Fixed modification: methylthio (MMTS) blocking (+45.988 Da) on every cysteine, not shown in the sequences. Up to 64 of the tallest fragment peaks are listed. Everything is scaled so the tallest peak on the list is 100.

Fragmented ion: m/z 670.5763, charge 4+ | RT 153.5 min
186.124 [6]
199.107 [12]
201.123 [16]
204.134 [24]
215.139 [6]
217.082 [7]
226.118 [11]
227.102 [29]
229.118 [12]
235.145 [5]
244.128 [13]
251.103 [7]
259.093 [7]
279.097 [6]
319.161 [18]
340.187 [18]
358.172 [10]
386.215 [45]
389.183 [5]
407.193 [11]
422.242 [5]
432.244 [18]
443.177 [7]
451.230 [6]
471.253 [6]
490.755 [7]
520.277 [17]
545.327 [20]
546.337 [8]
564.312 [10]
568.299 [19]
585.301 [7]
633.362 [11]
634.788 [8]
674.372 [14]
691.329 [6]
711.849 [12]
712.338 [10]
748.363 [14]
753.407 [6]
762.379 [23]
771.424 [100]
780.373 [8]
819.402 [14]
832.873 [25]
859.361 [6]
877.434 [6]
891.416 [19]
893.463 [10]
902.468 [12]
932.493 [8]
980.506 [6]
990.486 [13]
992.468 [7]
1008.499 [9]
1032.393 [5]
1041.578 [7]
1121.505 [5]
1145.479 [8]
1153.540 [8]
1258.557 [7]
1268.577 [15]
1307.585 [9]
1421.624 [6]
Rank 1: DKYLLEDDEWKNDIMPEILDGK
Probability correct: 99%
Molecular formula: C119H183N27O41S
Share of listed intensity explained: 62%
Bond coverage: 16 of 21
From protein: Nucleolar GTP-binding protein 1 (NOG1, Q02892)
Protein's organism: Saccharomyces cerevisiae
Measured neutral mass: 2678.276 Da
Matched peaks: y2-H2O = 186.124, int. DI-CO = 201.123, y2 = 204.134, b2-H2O = 226.118, b2-NH3 = 227.102, int. DI = 229.118, b2 = 244.128, y3 = 319.161, int. PEI = 340.187, int. KND = 358.172, y7 2+ = 386.215, b3-H2O = 389.183, b3 = 407.193, y4 = 432.244, int. KNDI = 471.253, b4 = 520.277, y5 = 545.327, int. PEILD = 568.299, b5 = 633.362, y6 = 674.372, b17 3+ = 712.338, y7-H2O = 753.407, y7 = 771.424, b13 2+ = 832.873, b7 = 877.434, y8 = 902.468, b8 = 992.468, b9 = 1121.505, b10 = 1307.585
Likely interfering peptide: ALEHLSEIDKDGNVSEEVIDYVESHDLYK (5+), giving b4 = 451.230, b5 = 564.312, y6 = 762.379, y7 = 891.416, y8 = 990.486, b9 = 1008.499, y10 = 1268.577

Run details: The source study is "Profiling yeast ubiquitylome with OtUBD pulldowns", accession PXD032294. Species: Saccharomyces cerevisiae. The sample: material: whole cell lysate, affinity pulldown eluate; medium: YPD; time: mid-exponential phase. The digestion used trypsin. The instrument used was Q Exactive.